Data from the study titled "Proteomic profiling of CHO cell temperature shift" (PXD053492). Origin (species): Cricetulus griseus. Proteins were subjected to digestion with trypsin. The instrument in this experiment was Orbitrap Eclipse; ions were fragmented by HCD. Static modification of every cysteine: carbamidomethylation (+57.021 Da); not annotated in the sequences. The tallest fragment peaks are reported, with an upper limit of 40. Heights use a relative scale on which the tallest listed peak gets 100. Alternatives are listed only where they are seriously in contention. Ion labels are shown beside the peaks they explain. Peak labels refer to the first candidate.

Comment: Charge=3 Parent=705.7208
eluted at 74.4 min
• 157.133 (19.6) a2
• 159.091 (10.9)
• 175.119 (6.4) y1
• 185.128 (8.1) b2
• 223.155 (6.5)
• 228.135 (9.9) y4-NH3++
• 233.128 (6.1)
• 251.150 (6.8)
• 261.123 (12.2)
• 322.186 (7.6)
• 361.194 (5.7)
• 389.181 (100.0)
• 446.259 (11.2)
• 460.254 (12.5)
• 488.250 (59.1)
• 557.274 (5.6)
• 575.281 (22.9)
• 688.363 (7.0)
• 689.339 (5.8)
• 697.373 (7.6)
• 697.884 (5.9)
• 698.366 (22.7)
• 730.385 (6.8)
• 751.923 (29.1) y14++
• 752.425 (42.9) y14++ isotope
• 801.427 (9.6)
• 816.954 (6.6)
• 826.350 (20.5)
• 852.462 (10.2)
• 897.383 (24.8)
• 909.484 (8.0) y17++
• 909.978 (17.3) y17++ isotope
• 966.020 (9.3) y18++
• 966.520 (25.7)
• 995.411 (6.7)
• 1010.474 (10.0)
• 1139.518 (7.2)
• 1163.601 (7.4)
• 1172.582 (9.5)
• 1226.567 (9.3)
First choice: AILDAEPGPRPTLQPSPSIR - fairly high, 90%
Modifications: none
Formula: C93H155N27O29
Precursor error: -3.7 ppm
Intensity explained: 24%
Cleavages seen: 4 of 19
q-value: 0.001
Observed mass: 2114.141 Da